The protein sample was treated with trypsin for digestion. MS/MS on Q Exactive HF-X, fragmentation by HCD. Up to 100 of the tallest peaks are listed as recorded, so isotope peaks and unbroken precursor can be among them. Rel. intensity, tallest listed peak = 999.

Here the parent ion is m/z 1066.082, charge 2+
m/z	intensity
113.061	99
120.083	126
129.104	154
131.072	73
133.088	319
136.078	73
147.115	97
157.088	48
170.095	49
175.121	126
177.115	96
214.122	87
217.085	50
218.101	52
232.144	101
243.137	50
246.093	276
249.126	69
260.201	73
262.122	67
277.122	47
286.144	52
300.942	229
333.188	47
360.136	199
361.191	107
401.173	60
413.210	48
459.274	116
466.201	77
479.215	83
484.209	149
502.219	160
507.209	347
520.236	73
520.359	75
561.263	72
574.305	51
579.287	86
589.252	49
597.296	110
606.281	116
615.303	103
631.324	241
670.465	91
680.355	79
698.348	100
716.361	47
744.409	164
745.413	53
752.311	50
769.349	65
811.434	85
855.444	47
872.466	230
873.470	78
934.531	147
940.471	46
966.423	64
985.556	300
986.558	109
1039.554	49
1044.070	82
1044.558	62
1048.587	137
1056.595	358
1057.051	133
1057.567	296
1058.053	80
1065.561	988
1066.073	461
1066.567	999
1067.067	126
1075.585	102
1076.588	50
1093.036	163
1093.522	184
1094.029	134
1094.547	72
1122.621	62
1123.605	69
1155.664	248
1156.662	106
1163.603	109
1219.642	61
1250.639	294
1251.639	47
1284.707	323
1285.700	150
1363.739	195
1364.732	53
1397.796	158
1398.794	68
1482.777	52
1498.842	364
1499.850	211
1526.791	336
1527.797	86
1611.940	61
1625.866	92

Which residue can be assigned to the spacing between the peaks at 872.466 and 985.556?
Observed 113.090, residue mass 113.084, matched to leucine or isoleucine (L/I).

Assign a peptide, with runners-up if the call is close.
SETTTITLEVAIQLGDNAVR
Match confidence: 99%

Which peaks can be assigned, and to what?
y1 (175.121), b2 (217.085), internal LGD (286.144), b4-H2O (401.173), y4 (459.274), b5-H2O (502.219), b5 (520.236), y5 (574.305), b6-H2O (615.303), y6 (631.324), b7-H2O (716.361), y7 (744.409), y7 M+1 (745.413), y8-NH3 (855.444), y8 (872.466), y8 M+1 (873.470), y9 (985.556), y9 M+1 (986.558), y10 (1056.595), p-NH3++ (1057.567), y11 (1155.664), y11 M+1 (1156.662), y12 (1284.707), y12 M+1 (1285.700), y13 (1397.796), y13 M+1 (1398.794), y14 (1498.842), y14 M+1 (1499.850), y15 (1611.940)
Further peaks fit a co-eluting peptide: NMNFVYLSDNPTTDFILK (2+, m/z 1066.53): y1 (147.115), b2 (246.093), y2 (260.201), b3 (360.136), b4 (507.209), y4 (520.359), b5 (606.281), b6 (769.349), y8 (934.531), y9 (1048.587), y10 (1163.603), y11 (1250.639), y13 (1526.791), y14 (1625.866)